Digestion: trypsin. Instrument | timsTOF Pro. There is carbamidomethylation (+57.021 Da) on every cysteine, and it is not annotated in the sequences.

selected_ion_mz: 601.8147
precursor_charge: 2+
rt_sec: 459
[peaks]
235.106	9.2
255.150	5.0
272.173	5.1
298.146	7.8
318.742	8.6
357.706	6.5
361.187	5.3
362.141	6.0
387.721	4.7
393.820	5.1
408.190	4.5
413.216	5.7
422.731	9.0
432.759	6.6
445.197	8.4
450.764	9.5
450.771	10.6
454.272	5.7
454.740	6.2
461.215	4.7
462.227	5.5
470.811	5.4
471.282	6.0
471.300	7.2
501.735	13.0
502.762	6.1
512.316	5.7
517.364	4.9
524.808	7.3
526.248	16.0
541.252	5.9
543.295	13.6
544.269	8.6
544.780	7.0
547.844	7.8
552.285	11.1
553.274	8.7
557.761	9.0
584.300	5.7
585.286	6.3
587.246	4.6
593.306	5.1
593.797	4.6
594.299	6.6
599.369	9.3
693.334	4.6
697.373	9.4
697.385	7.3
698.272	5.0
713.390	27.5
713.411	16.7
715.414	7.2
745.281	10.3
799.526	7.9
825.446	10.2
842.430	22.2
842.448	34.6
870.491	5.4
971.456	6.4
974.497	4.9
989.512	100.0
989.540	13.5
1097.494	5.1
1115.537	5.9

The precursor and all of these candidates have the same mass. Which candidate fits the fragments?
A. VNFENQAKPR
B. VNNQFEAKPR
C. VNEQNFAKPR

Answer: A

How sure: almost certain, 99%
Labelled peaks:
  272.173 y2+ +PR
  471.300 y4+ +AK
  599.369 y5+ +Q
  713.411 y6+ +N
  842.448 y7+ +E
  989.512 y8+ +F
  552.285 y9++ +N
  361.187 b3+ +VNF
  454.272 y4-NH3+
  413.216 y7-NH3++
  587.246 b5-NH3+
  593.306 precursor-NH3++